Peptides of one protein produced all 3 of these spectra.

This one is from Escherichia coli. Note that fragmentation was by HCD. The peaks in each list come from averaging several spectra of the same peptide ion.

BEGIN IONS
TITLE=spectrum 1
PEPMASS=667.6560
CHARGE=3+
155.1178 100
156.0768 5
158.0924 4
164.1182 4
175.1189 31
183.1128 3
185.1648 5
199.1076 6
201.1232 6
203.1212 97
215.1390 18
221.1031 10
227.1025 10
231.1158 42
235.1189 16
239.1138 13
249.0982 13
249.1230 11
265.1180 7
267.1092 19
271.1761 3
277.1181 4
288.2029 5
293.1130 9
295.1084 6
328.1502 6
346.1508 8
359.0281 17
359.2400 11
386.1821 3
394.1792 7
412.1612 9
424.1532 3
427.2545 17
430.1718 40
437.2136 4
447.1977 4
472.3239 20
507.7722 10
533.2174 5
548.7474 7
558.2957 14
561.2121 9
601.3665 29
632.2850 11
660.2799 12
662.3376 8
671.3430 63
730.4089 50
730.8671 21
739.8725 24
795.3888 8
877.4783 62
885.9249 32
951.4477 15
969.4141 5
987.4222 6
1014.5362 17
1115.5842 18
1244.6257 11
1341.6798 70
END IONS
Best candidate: VMYEHPETHFEELALR
Assignment confidence: 0.99
Runners-up: none in contention
Identified fragments: 203.1212 = a2 | 1341.6798 = y11 | 671.3430 = y11^2 | 877.4783 = y7 | 730.4089 = y6 | 231.1158 = b2 | 430.1718 = int YEH | 885.9249 = y14^2 | 175.1189 = y1 | 601.3665 = y5 | 739.8725 = y12^2 | 730.8671 = y12-H2O^2 | 472.3239 = y4 | 267.1092 = int EH | 1115.5842 = y9 | 427.2545 = int ELAL | 1014.5362 = y8 | 235.1189 = int HP | 951.4477 = y15^2 | 558.2957 = y9^2 | 249.0982 = int EH-H2O | 239.1138 = int TH | 660.2799 = b5 | 1244.6257 = y10 | 359.2400 = y3 | 632.2850 = a5 | 249.1230 = int FE-CO | 507.7722 = y8^2 | 227.1025 = int PE | 221.1031 = int TH-H2O | 561.2121 = int MYEH | 293.1130 = int YE | 412.1612 = int YEH-H2O | 662.3376 = y11-H2O^2 | 795.3888 = y13-H2O^2 | 265.1180 = int YE-CO | 394.1792 = b3 | 199.1076 = int PE-CO | 295.1084 = int MY | 987.4222 = b8 | 328.1502 = int PET | 288.2029 = y2 | 969.4141 = b8-H2O | 158.0924 = y1-NH3 | 277.1181 = int FE | 271.1761 = y2-NH3 | 386.1821 = int THF | 424.1532 = int MYE

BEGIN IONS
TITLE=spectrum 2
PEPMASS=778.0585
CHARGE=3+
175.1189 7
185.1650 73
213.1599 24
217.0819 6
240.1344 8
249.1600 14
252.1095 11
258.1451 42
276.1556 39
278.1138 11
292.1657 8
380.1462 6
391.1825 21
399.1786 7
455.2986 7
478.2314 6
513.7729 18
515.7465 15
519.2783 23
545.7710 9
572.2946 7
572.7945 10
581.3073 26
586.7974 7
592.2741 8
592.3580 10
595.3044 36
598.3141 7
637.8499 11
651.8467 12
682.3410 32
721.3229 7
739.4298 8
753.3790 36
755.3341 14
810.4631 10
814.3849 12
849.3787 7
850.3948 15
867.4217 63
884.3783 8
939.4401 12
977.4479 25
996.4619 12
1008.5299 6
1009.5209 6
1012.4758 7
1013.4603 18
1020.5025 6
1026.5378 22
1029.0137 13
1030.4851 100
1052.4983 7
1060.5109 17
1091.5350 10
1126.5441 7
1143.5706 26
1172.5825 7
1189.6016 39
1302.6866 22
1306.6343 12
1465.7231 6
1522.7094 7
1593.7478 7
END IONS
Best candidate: VIKNHFASEYIYNAYKDEK
Assignment confidence: 0.99
Runners-up: none in contention
Identified fragments: 1030.4851 = y8 | 185.1650 = a2 | 867.4217 = y7 | 258.1451 = y2-H2O | 1189.6016 = b10 | 276.1556 = y2 | 753.3790 = y6 | 595.3044 = b10^2 | 682.3410 = y5 | 1143.5706 = y9 | 213.1599 = b2 | 519.2783 = y4 | 1302.6866 = b11 | 1026.5378 = b9 | 391.1825 = y3 | 513.7729 = b9^2 | 1013.4603 = y8-NH3 | 1060.5109 = y17^2 | 515.7465 = y8^2 | 850.3948 = y7-NH3 | 1029.0137 = b17^2 | 1306.6343 = y10 | 651.8467 = b11^2 | 939.4401 = y15^2 | 996.4619 = y16^2 | 252.1095 = int NH | 278.1138 = int YN | 810.4631 = b7 | 592.3580 = b5 | 572.7945 = y9^2 M+1 | 292.1657 = int YK | 739.4298 = b6 | 1522.7094 = y12 | 1593.7478 = y13 | 455.2986 = b4 | 572.2946 = y9^2 | 1012.4758 = y8-H2O | 1172.5825 = b10-NH3 | 1126.5441 = y9-NH3 | 586.7974 = b10-NH3^2 | 399.1786 = int NHF | 1008.5299 = b9-H2O | 217.0819 = int SE | 380.1462 = int SEY | 1009.5209 = b9-NH3 | 478.2314 = int AYKD | 1020.5025 = b17-NH3^2

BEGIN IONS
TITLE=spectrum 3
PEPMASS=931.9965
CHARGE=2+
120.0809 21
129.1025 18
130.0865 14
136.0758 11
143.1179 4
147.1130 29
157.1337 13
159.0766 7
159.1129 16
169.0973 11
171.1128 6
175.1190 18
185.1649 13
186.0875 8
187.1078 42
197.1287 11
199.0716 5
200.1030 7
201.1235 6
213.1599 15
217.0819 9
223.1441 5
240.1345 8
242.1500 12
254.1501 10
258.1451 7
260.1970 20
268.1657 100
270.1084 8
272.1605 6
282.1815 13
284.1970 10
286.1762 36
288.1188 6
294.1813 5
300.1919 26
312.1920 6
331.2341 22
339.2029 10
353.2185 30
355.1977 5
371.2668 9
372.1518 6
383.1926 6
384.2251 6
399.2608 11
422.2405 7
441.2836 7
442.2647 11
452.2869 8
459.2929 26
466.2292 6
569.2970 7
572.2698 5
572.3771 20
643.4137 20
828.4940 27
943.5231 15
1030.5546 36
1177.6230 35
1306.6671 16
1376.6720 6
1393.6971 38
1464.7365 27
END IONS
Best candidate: VSVLASEFSDGQALQALK
Assignment confidence: 0.99
Runners-up: none in contention
Identified fragments: 268.1657 = b3-H2O | 187.1078 = b2 | 1393.6971 = y13 | 286.1762 = b3 | 1030.5546 = y10 | 1177.6230 = y11 | 147.1130 = y1 | 828.4940 = y8 | 1464.7365 = y14 | 459.2929 = y4 | 300.1919 = int SVL | 331.2341 = y3 | 120.0809 = Imm-F | 572.3771 = y5 | 643.4137 = y6 | 260.1970 = y2 | 129.1025 = y1-H2O | 159.1129 = a2 | 1306.6671 = y12 | 943.5231 = y9 | 213.1599 = int VL | 130.0865 = y1-NH3 | 282.1815 = int SVL-H2O | 185.1649 = int VL-CO | 242.1500 = int LQ | 399.2608 = b4 | 442.2647 = y4-NH3 | 169.0973 = b2-H2O | 284.1970 = int VLA | 254.1501 = int LAS-H2O | 371.2668 = a4 | 217.0819 = int SE | 270.1084 = int ASE-H2O | 452.2869 = b5-H2O | 186.0875 = int GQ | 200.1030 = int QA | 441.2836 = y4-H2O | 159.0766 = int AS | 1376.6720 = y13-NH3 | 372.1518 = int DGQA | 384.2251 = int ALQA | 288.1188 = int ASE | 272.1605 = int LAS | 199.0716 = int SE-H2O

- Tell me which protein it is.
  Bifunctional aldehyde-alcohol dehydrogenase AdhE (adhE, P0A9Q7).

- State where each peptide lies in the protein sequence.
  VIKNHFASEYIYNAYKDEK (66-84), VMYEHPETHFEELALR (557-572), VSVLASEFSDGQALQALK (663-680).

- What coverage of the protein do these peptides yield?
  6%, that is 53 of 891 residues.